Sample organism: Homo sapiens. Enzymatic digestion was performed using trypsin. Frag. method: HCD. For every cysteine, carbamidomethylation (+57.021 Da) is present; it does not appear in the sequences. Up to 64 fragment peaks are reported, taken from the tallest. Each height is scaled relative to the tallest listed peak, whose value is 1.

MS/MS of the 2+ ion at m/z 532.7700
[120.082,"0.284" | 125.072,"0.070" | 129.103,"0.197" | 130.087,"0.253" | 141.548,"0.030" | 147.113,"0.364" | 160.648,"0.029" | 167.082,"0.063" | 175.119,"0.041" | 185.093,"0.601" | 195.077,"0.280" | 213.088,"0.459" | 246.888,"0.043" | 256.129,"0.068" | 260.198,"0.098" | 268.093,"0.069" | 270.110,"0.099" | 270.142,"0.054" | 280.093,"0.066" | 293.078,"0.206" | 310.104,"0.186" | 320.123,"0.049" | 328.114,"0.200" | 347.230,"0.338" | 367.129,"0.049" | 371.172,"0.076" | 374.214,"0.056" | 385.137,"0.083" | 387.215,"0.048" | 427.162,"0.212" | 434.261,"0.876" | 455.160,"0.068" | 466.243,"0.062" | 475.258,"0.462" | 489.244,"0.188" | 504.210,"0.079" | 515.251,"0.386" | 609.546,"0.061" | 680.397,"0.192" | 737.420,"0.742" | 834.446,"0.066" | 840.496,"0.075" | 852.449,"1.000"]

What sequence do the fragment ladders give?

The precursor m/z of 532.7700 at charge 2+ translates to a neutral mass of 1063.525 Da.

y series from the C-terminal end, starting value H2O + H+ (19.018):
y1 147.113: +128.095 = K
y2 260.198: +113.085 = L/I
y3 347.230: +87.032 = S
y4 434.261: +87.031 = S
y6 680.397: +246.136 = tentatively F + V, order unknown
y7 737.420: +57.023 = G
y8 852.449: +115.029 = D
Last y ion to whole peptide (MH+): 212.08 = tentatively D + P, order unknown

b ions, from the N-terminus, starting at a proton (1.007):
b2 213.088: +212.081 = tentatively D + P, order unknown
b3 328.114: +115.026 = D
b4 385.137: +57.023 = G

That gives (212.081 Da)DG(246.136 Da)SSLK; these steps do not settle the rest. Mass does not tell L from I, so L stands for either.

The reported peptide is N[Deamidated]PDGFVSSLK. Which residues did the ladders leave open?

212.081 = N[Deamidated]P (calculated 212.080)
246.136 = FV (calculated 246.137)
Total: 1063.519 Da calculated, 1063.525 Da from the precursor.

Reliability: 0.99
Assignments: {"120.08": "immonium F", "129.10": "y1-H2O", "130.09": "y1-NH3", "147.11": "y1", "185.09": "a2", "195.08": "b2-H2O", "213.09": "b2", "260.20": "y2", "270.11": "internal PDG", "310.10": "b3-H2O", "320.12": "internal DGF", "328.11": "b3", "347.23": "y3", "367.13": "b4-H2O", "385.14": "b4", "434.26": "y4", "475.26": "y9²⁺", "680.40": "y6", "737.42": "y7", "834.45": "y8-H2O", "852.45": "y8"}